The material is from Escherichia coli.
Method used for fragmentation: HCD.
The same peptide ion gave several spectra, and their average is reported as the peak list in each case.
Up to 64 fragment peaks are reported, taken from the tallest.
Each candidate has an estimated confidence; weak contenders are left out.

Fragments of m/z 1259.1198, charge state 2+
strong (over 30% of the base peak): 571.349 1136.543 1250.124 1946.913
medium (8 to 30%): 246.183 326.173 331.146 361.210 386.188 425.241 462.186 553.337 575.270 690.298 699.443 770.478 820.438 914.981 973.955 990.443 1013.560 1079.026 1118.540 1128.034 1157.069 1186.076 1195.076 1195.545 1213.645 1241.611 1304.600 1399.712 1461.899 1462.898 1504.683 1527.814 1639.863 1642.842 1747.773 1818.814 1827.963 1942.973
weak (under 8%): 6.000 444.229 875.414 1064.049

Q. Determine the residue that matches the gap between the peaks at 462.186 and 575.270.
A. The gap amounts to 113.084; the matching residue is leucine or isoleucine (L/I) at residue mass 113.084.

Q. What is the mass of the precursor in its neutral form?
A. 2516.225 Da, which is the difference m/z − 1.00728 multiplied by 2.

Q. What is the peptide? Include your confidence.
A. MAGMAIDGKDKGEAENEAKPIDVK 99%

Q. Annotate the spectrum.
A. [(246.183, "y2 +VK"), (361.210, "y3 +D"), (571.349, "y5 +PI"), (699.443, "y6 +K"), (770.478, "y7 +A"), (1013.560, "y9 +NE"), (1213.645, "y11 +AE"), (1399.712, "y13 +GE"), (1527.814, "y14 +K"), (1642.842, "y15 +D"), (1827.963, "y17 +GK"), (1942.973, "y18 +D"), (1064.049, "y20++ +AI"), (462.186, "b5"), (575.270, "b6 +I"), (690.298, "b7 +D"), (875.414, "b9 +GK"), (990.443, "b10 +D"), (1118.540, "b11 +K"), (1304.600, "b13 +GE"), (1504.683, "b15 +AE"), (1747.773, "b17 +NE"), (1818.814, "b18 +A"), (1946.913, "b19 +K"), (973.955, "b19++"), (1079.026, "b21++ +PI"), (1136.543, "b22++ +D"), (1186.076, "b23++ +V"), (553.337, "y5-H2O"), (1128.034, "b22-NH3++"), (1250.124, "prec-H2O++"), (326.173, "int PID"), (331.146, "int AGMA"), (425.241, "int PIDV")]

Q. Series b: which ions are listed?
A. b5, b6, b7, b9, b10, b11, b13, b15, b17, b18, b19, b21, b22 and b23.